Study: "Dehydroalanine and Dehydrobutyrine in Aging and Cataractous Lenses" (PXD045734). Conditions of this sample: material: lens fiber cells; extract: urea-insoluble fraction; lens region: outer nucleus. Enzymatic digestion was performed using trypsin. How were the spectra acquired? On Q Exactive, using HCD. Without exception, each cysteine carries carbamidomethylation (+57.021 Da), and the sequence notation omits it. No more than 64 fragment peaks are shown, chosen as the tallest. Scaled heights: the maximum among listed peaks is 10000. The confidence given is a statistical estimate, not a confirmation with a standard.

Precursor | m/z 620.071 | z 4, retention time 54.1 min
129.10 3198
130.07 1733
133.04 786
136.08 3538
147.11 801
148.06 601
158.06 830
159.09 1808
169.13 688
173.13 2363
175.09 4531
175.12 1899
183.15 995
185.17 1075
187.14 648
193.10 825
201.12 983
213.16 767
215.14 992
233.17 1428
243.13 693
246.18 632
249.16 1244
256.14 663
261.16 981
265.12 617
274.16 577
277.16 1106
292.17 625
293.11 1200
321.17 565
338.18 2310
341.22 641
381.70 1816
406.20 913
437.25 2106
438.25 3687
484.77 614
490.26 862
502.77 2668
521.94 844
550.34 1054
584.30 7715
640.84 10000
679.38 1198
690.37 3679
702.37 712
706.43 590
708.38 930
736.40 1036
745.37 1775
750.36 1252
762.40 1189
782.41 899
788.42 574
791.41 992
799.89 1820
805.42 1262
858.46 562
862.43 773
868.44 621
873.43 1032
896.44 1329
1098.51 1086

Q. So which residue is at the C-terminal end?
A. R, arginine.

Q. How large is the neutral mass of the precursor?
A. By the relation M = (m/z − 1.00728) × 4, M is 2476.255 Da.

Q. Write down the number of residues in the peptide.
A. It has 20 residues.

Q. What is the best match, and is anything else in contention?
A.
* SLHVLEGCW[Oxidation]VLYELPNYRGR (90%)

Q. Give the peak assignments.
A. 175.12 y1, 762.40 y6, 381.70 y6^2+, 438.25 y7^2+, 502.77 y8^2+, 584.30 y9^2+, 640.84 y10^2+, 690.37 y11^2+, 791.41 y12^2+, 201.12 b2, 338.18 b3, 437.25 b4, 550.34 b5, 679.38 b6, 736.40 b7, 896.44 b8, 1098.51 b9, 745.37 y6-17, 858.46 y7-17, 782.41 y12-18^2+, 862.43 y13-18^2+, 173.13 a2, 868.44 a8, 185.17 int VL-28, 213.16 int VL, 215.14 int LE-28, 243.13 int LE, 249.16 int LY-28, 265.12 int YE-28, 277.16 int LY, 293.11 int YE, 406.20 int LYE, 133.04 immonium C(cam), 136.08 immonium Y, 159.09 immonium W

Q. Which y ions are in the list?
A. y1, y6, y7, y8, y9, y10, y11 and y12.

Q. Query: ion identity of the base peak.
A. That peak, m/z 640.84, is y10^2+: the last 10 residues (LYELPNYRGR), charge 2+.

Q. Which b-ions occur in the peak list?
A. b2, b3, b4, b5, b6, b7, b8 and b9.